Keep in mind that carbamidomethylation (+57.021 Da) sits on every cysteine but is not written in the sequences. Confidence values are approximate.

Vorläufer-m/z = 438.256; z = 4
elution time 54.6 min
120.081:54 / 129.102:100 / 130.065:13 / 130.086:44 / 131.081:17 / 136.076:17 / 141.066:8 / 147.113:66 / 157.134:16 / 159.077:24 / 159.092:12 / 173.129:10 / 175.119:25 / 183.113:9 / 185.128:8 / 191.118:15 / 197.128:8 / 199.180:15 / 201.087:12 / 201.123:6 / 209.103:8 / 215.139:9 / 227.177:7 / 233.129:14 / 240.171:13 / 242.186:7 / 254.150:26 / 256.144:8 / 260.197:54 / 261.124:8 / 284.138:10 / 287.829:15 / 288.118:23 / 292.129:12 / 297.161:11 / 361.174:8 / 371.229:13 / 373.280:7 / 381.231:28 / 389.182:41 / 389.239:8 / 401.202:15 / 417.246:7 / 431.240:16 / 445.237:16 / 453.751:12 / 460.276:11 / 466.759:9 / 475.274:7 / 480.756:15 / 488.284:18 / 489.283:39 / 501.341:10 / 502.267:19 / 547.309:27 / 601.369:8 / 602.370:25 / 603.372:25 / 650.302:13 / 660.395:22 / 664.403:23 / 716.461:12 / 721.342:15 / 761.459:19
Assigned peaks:
b2 2+: 129.102
y1-NH3: 130.086
y1: 147.113
W immonium: 159.092
b2-NH3: 240.171
y2-H2O: 242.186
y2: 260.197
SAE internal: 288.118
y3-H2O: 371.229
y3: 389.239
LSAE internal: 401.202
b8-NH3 2+: 445.237
b8 2+: 453.751
y4: 460.276
b9-NH3 2+: 480.756
y5: 547.309
PWGTAH internal: 650.302
y6: 660.395
Peptide call: KKPWGTAHAILSAELK - 99%
Molecular formula: C81H132N22O21; Protein's organism: Treponema denticola

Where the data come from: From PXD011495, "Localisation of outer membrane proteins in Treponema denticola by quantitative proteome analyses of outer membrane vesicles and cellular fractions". Source species: Treponema denticola ATCC 35405. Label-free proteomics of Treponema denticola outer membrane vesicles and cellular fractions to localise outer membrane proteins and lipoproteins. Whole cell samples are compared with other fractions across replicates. Sample details: strain: ATCC 35405. Cleavage enzyme: trypsin. MS/MS acquired on Q Exactive.